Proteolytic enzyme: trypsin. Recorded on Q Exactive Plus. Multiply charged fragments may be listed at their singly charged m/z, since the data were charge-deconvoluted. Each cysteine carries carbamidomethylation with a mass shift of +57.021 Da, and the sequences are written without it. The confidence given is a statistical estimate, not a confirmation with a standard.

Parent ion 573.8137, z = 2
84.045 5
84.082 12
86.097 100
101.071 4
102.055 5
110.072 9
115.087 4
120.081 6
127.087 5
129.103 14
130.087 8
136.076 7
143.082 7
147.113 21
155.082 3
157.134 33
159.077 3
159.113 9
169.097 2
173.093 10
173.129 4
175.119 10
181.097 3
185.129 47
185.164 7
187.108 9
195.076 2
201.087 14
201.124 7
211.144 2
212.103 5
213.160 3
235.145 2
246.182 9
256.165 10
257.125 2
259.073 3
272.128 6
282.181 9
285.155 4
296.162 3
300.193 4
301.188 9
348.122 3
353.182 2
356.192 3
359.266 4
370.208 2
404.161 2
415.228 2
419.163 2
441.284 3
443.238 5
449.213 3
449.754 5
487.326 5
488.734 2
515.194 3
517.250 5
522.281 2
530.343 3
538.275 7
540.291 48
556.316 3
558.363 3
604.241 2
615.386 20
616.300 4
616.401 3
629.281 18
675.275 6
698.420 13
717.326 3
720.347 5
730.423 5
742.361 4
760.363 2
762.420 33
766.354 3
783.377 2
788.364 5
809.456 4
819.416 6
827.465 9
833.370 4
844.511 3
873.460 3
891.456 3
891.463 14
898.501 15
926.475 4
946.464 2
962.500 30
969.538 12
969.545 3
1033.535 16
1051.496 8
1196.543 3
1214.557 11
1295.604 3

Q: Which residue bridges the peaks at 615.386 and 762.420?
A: Measured gap 147.034 versus residue mass 147.035: a match to methionine (M) with oxidation.

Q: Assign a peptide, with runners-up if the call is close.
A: IAAEM(+15.99)GAQIVK 0.99

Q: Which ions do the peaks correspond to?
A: 84.045 (imm. E-H2O) | 84.082 (imm. K-NH3) | 86.097 (imm. L/I) | 101.071 (imm. Q) | 102.055 (imm. E) | 115.087 (internal AA-CO) | 129.103 (y1-H2O) | 130.087 (y1-NH3) | 143.082 (internal AA) | 147.113 (y1) | 157.134 (a2) | 173.093 (internal AE-CO) | 185.129 (b2) | 185.164 (internal IV-CO) | 201.087 (internal AE) | 213.160 (internal IV) | 246.182 (y2) | 256.165 (b3) | 257.125 (internal GAQ) | 348.122 (internal AEM(+15.99)) | 359.266 (y3) | 370.208 (internal GAQI) | 404.161 (internal M(+15.99)GAQ) | 419.163 (internal AAEM(+15.99)) | 487.326 (y4) | 558.363 (y5) | 615.386 (y6) | 698.420 (y7-CH4SO) | 760.363 (a8) | 762.420 (y7) | 788.364 (b8) | 827.465 (y8-CH4SO) | 873.460 (y8-H2O) | 891.463 (y8) | 898.501 (y9-CH4SO) | 962.500 (y9) | 969.538 (y10-CH4SO) | 1033.535 (y10)

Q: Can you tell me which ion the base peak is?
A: The ion imm. L/I accounts for m/z 86.097: the immonium ion of leucine or isoleucine.

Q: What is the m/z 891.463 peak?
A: m/z 891.463 corresponds to y8, i.e. the last 8 residues (EMGAQIVK), charge 1+.